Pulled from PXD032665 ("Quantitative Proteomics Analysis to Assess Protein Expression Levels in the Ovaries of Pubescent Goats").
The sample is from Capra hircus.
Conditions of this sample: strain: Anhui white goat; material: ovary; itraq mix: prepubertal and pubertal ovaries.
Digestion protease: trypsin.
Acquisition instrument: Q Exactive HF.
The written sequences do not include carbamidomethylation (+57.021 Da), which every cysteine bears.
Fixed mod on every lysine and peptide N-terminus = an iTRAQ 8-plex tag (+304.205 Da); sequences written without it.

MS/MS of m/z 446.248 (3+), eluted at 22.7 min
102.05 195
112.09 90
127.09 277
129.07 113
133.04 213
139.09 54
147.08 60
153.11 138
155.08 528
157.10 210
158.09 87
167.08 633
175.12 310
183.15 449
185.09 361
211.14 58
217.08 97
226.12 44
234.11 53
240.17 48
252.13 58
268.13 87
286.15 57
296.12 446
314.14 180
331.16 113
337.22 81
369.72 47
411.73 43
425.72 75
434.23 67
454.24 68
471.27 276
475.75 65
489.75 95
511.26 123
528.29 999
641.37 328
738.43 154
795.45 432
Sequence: MREEQLAR
Match confidence: fairly high, 90%
Modified residues: only the fixed ones
Chemical formula: C48[13C]7H97N18[15N]O17S
Calculated mass: 1335.7236 Da
Share of listed intensity explained: 11%
Cleavages seen: 3 of 7
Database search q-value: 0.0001
Measured neutral mass: 1335.722 Da
Fragment annotation: 102.05 -> imm. E, 112.09 -> imm. R-NH3, 158.09 -> y1-NH3, 175.12 -> y1, 425.72 -> b4++, 489.75 -> b5++